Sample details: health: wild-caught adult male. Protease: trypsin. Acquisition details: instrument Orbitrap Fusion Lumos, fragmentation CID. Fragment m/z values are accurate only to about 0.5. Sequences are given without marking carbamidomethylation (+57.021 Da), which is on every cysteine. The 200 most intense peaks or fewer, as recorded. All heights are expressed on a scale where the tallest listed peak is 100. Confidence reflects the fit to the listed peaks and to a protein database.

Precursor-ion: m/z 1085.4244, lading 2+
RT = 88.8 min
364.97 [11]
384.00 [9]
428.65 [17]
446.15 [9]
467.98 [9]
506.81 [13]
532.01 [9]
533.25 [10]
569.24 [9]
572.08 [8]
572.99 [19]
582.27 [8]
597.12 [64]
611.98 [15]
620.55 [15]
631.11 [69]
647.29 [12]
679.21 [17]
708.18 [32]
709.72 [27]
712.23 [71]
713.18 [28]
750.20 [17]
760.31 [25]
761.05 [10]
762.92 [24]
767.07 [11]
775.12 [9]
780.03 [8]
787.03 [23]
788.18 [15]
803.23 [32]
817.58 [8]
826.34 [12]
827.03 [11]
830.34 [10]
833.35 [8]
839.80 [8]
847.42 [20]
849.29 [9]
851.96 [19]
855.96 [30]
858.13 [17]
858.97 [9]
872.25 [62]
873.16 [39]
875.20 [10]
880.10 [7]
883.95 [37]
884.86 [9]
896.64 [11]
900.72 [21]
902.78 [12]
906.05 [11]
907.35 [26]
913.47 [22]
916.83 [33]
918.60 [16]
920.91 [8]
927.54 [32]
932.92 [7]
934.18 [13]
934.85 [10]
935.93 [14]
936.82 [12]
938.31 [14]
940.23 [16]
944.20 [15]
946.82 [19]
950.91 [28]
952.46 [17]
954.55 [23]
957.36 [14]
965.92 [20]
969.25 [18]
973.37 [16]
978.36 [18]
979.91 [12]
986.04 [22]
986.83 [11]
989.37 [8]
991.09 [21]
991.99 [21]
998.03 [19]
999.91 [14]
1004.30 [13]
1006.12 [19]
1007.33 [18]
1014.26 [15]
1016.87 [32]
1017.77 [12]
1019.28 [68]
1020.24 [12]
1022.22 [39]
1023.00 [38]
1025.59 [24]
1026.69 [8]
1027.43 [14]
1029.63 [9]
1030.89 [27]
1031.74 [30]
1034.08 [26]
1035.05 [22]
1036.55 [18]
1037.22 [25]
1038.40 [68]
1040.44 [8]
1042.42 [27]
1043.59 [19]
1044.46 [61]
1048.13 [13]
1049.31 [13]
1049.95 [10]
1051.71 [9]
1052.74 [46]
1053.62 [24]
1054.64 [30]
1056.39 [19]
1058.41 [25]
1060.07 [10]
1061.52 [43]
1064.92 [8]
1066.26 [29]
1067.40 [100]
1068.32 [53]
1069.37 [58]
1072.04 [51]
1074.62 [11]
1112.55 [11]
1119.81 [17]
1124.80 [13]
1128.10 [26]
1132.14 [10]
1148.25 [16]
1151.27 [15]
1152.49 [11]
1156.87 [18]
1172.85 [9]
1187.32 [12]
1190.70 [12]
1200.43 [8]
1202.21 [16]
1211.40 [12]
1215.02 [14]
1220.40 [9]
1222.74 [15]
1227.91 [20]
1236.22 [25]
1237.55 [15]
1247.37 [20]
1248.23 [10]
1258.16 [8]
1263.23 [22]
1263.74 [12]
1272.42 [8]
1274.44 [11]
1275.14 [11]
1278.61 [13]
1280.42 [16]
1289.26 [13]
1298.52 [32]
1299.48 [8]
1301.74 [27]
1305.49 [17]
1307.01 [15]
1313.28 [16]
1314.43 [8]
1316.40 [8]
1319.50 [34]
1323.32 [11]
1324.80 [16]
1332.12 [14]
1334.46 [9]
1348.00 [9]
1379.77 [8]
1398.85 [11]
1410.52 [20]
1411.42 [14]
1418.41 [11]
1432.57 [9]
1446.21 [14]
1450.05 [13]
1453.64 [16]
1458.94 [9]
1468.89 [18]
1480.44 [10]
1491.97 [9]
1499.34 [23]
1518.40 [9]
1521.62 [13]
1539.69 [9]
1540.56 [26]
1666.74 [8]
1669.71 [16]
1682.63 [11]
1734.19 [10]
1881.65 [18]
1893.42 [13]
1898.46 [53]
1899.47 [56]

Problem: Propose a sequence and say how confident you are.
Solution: (ac)-MQDDVEFDEFCDPNNPR
Match confidence: 0.99

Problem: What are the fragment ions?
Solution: y6 at 712.23, b5 at 631.11, y8 at 1019.28, y5 at 597.12, y7 at 872.25, b15 M+1 at 1899.47, b15 at 1898.46, b8 at 1022.22, y7 M+1 at 873.16, y6 M+1 at 713.18, b7 at 907.35, b6 at 760.31, y11 at 1410.52, b9 at 1151.27, y11 M+1 at 1411.42, y8 M+1 at 1020.24, b4 at 532.01